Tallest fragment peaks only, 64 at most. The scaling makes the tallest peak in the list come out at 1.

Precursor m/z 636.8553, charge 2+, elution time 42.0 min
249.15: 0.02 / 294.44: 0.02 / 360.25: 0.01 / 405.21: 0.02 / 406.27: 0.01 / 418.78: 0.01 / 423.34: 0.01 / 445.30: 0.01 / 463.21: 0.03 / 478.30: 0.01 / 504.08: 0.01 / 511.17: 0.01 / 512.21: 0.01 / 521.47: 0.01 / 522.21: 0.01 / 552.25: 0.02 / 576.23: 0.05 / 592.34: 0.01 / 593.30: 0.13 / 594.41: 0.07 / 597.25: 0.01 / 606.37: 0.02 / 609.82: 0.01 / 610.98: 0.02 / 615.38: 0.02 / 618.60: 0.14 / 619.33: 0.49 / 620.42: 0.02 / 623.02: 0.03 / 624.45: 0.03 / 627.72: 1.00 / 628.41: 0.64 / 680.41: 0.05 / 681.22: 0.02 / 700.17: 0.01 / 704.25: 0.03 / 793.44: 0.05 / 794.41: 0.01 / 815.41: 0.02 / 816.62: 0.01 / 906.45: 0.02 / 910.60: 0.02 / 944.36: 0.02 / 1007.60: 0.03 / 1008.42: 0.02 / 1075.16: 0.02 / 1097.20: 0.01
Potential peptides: {"QHTLLQEELR(+6)": "99%"}
Theoretical neutral mass: 1271.6929 Da
Intensity explained: 46%
Cleavages seen: 4 of 9
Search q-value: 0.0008
Protein match: Rho guanine nucleotide exchange factor 2 (Arhgef2, Q60875)
Species: Mus musculus
Order taken from the database: Q1-H2, T3-L4, E7-R10
Fragment assignments:
463.21  b4-NH3+
552.25  y4+
576.23  b5-NH3+
593.30  b5+
594.41  b5+ M+1
627.72  parent-H2O++
680.41  y5+
681.22  y5+ M+1
704.25  b6-NH3+
793.44  y6+
794.41  y6+ M+1
1007.60  y8+
1008.42  y8+ M+1

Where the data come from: Origin (species): Mus musculus. Experimental condition: strain: TtT/GF; material: cultured cells; silac mix: vehicle (light) and TGFβ (heavy); fraction: fraction 8. Proteolysis: trypsin. Spectra from LTQ Orbitrap. Expect fragment mass errors of up to 0.5 m/z.